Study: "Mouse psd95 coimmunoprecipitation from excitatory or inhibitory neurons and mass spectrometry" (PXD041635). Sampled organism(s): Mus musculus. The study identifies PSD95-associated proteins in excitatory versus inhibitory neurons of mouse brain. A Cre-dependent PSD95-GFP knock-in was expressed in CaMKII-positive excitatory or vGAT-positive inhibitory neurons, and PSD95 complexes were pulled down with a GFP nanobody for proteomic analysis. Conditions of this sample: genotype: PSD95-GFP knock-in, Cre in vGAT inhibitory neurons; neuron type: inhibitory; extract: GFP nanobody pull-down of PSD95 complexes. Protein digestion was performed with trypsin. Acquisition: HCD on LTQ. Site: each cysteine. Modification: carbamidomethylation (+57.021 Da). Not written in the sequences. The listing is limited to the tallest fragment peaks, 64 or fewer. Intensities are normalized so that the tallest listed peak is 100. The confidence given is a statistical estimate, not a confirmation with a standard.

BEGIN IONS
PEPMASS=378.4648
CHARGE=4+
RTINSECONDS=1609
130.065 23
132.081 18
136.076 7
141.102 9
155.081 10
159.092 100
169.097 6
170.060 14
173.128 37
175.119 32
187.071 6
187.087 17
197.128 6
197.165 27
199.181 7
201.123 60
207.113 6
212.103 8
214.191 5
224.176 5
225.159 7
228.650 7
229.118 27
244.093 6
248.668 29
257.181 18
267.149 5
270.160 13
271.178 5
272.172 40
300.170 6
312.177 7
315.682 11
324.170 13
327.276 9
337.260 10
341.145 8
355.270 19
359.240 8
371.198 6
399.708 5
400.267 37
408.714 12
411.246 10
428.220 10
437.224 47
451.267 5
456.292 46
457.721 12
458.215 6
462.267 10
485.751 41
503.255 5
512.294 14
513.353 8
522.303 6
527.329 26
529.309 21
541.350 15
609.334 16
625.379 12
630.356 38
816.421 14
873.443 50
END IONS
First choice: KIIWPGGETEKPR
Probability: 0.99
Alternatives: none
Calculated monoisotopic mass: 1509.8304 Da | Mass error: -0.2 ppm | Backbone bonds with an ion: 9 of 12 | Source protein: Glutamate receptor ionotropic, NMDA 1 (Grin1, P35438) | Protein positions: 378-390 | Protein's organism: Mus musculus | Neutral mass: 1509.830 Da
Fragment matches: y1+ +R at 175.119, y2+ +P at 272.172, y3+ +K at 400.267, y4+ +E at 529.309, y5+ +T at 630.356, y5++ at 315.682, y7+ +GE at 816.421, y7++ at 408.714, y8+ +G at 873.443, y8++ at 437.224, y9++ +P at 485.751, y9+++ at 324.170, b3+ +KII at 355.270, b4+ +W at 541.350, b4++ at 271.178, y6-H2O++ at 371.198, y7-H2O++ at 399.708, y8-H2O++ at 428.220, b2-H2O+ at 224.176, b2-NH3+ at 225.159, b3-H2O+ at 337.260, a2+ at 214.191, a3+ at 327.276, a4+ at 513.353, int PG at 155.081, int GE at 187.071, int PGG at 212.103, int GGE at 244.093, int IW at 300.170, int PGGE at 341.145, Imm-W at 159.092